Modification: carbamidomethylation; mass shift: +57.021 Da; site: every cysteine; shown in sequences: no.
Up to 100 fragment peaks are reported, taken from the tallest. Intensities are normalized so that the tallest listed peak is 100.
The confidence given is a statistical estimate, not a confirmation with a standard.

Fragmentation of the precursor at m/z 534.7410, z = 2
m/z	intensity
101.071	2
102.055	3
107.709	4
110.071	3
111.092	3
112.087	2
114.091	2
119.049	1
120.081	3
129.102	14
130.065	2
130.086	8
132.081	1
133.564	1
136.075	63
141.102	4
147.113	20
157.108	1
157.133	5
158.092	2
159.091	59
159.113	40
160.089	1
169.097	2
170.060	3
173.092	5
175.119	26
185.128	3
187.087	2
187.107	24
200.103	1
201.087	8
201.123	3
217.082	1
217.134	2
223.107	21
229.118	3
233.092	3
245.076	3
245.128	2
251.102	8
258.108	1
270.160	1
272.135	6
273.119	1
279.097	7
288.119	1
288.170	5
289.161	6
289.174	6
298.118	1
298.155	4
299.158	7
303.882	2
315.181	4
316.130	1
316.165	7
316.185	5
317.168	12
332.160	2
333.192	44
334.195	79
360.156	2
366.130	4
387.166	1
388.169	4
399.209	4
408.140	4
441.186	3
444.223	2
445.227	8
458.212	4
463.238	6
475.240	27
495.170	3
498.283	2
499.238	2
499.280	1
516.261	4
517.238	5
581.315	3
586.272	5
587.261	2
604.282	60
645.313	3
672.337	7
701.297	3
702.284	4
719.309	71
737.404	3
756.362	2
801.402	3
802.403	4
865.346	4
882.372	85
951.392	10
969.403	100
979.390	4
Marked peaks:
ion	m/z
y1 +R	175.119
y2 +N	289.161
y3 +W	475.240
y4 +E	604.282
y5 +D	719.309
y5++	360.156
y6 +Y	882.372
y7 +S	969.403
b2 +VS	187.107
y1-H2O	157.108
y1-NH3	158.092
y2-NH3	272.135
y3-NH3	458.212
y4-H2O	586.272
y4-NH3	587.261
y5-H2O	701.297
y5-NH3	702.284
y6-NH3	865.346
y7-H2O	951.392
b2-H2O	169.097
b3-H2O	332.160
a2	159.113
internal DE-CO	217.082
internal SY-CO	223.107
internal SY-H2O	233.092
internal DE	245.076
internal SY	251.102
internal YD	279.097
internal EW-H2O	298.118
internal EW	316.130
internal SYD	366.130
internal YDE	408.140
internal SYDE	495.170
imm E	102.055
imm R-NH3	112.087
imm Y	136.075
imm W	159.091
Best candidate: VSYDEWNR
Confidence: very strong
Mods: none
Elemental formula: C47H65N13O16
Monoisotopic mass: 1067.4672 Da
Precursor mass error: +0.2 ppm
Intensity explained: 65%
Cleavages seen: 7 of 7
Taxon: Homo sapiens
Residues whose order the peaks leave open: none

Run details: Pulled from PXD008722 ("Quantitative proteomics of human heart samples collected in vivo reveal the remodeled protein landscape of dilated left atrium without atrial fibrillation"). The sample originates from Homo sapiens. Experimental condition: material: right atrium biopsy; clinical group: mitral valve regurgitation; fraction: 10. Enzyme: trypsin. The mass spectrometer used was Q Exactive, with HCD as the fragmentation method.